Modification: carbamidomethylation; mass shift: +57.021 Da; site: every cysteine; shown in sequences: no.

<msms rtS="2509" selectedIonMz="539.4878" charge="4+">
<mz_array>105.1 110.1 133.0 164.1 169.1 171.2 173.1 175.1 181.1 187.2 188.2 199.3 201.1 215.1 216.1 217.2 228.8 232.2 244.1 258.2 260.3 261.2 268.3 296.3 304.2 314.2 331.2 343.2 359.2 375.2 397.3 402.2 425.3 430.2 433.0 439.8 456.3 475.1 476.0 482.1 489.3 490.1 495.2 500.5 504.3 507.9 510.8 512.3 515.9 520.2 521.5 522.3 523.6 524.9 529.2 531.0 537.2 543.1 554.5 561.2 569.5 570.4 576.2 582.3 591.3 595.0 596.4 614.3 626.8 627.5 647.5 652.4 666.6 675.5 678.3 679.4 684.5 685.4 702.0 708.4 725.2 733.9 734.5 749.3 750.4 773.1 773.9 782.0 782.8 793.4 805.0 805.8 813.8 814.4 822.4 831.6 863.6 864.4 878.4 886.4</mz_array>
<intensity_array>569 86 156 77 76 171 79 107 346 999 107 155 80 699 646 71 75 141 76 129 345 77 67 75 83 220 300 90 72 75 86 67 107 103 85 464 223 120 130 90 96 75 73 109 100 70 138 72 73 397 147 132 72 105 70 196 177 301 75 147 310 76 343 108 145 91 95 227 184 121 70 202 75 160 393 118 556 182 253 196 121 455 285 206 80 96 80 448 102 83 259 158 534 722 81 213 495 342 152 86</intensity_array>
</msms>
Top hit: SQDVVCVDDHNHASAPM(+15.99)TR, very high
PTMs: oxidation on M17
Precursor mass error: +0.1 ppm
Intensity explained: 29%
Measured neutral mass: 2153.922 Da
Residues whose order the peaks leave open: S1-D3, H10-N11, P16-T18
Peak annotations:
  175.1 y1
  520.2 y4
  591.3 y5
  296.3 y5^2
  678.3 y6
  749.3 y7
  375.2 y7^2
  886.4 y8
  569.5 y10^2
  684.5 y12^2
  733.9 y13^2
  813.8 y14^2
  543.1 y14^3
  863.6 y15^2
  576.2 y15^3
  331.2 b3
  430.2 b4
  529.2 b5
  258.2 y2-H2O
  512.3 b5-NH3
  402.2 a4
  110.1 Imm-H
  679.4 y6+i
  750.4 y7+i

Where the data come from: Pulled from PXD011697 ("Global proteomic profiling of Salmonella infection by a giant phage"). The sample analysed here came from Salmonella phage SPN3US. Recorded for this sample: material: cells; medium: M9CA medium with glucose. The proteins had been digested by trypsin. Instrument used: Orbitrap Fusion Lumos. Fragment masses are of low resolution, good to about 0.5 m/z.